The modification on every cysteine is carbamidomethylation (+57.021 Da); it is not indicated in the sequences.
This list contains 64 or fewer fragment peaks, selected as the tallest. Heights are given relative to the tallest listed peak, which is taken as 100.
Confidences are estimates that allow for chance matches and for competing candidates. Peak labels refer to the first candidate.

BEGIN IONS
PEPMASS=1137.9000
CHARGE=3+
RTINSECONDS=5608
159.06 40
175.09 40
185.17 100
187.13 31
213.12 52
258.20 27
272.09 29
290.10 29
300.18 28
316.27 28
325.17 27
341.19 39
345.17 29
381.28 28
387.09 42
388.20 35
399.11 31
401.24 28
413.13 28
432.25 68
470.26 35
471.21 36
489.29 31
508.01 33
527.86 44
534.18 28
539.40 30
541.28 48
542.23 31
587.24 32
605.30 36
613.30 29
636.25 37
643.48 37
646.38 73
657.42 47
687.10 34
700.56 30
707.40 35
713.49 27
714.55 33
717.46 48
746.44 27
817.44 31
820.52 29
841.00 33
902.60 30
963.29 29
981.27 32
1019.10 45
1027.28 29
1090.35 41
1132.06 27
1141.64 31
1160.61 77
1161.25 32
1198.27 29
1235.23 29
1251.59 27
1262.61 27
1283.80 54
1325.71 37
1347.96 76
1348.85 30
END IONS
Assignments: 159.06 [a2], 175.09 [y1], 187.13 [b2], 387.09 [b4], 534.18 [b5], 587.24 [b6-H2O], 605.30 [b6], 613.30 [y5], 714.55 [y6], 963.29 [y16++], 1027.28 [y17++], 1132.06 [parent-H2O+++], 1160.61 [y20++], 1325.71 [y11], 1347.96 [y24++]
Ranking:
1. DAEAFALGTTDPAVQEYGHLPLTHYTPEIVR (99%)
Molecular formula: C154H231N39O49
Explained intensity: 25%
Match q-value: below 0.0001
Species: Mycolicibacterium smegmatis
Measured neutral mass: 3410.678 Da

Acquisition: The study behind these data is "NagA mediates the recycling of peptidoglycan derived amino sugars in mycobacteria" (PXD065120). Species of origin: Mycolicibacterium smegmatis. Sample conditions: material: whole cells; medium: Middlebrook 7H9; time: mid-exponential phase (OD600 0.8); genotype: nagA deletion mutant. Digestion was done with trypsin. The experiment used Orbitrap Fusion as its mass spectrometer. Fragment tolerance: 0.5 m/z.